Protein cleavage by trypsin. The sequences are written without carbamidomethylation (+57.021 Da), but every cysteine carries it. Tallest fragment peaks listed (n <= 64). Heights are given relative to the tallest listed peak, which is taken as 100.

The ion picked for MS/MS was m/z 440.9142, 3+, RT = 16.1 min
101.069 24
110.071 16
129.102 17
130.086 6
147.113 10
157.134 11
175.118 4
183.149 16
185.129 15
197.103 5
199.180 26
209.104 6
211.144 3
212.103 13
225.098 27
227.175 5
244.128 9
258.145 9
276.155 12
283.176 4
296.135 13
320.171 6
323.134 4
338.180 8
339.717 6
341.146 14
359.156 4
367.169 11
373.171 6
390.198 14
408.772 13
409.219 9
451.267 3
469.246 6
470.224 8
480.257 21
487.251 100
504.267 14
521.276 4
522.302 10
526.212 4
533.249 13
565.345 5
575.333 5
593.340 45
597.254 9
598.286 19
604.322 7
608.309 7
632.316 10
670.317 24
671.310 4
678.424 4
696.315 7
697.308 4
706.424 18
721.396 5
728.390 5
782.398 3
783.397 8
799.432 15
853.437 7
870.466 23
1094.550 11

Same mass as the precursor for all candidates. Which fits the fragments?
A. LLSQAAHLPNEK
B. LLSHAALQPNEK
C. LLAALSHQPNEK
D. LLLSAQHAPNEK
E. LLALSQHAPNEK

LLSHAALQPNEK, option B. Ion matches (b and y): 10 for A, 16 for B, 9 for C, 8 for D and 8 for E.

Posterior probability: 99%
Fragment assignments: immonium H = 110.07, y1-H2O = 129.10, y1-NH3 = 130.09, y1 = 147.11, internal AL-CO = 157.13, internal AL = 185.13, internal SH-CO = 197.10, a2 = 199.18, internal HA = 209.10, internal PN = 212.10, internal SH = 225.10, b2 = 227.18, y4²⁺ = 244.13, y2-H2O = 258.15, y2 = 276.16, internal SHA = 296.14, internal LSH-H2O = 320.17, internal PNE-H2O = 323.13, internal LSH = 338.18, internal PNE = 341.15, internal SHAA = 367.17, y3-NH3 = 373.17, y3 = 390.20, internal LSHA = 409.22, b4 = 451.27, y4-NH3 = 470.22, y4 = 487.25, y9²⁺ = 504.27, b5 = 522.30, a6 = 565.35, b6-H2O = 575.33, b6 = 593.34, y5-NH3 = 598.29, y11²⁺ = 604.32, a7 = 678.42, b7 = 706.42, y6 = 728.39, y7-NH3 = 782.40, y7 = 799.43, y8-NH3 = 853.44, y8 = 870.47, y10 = 1094.55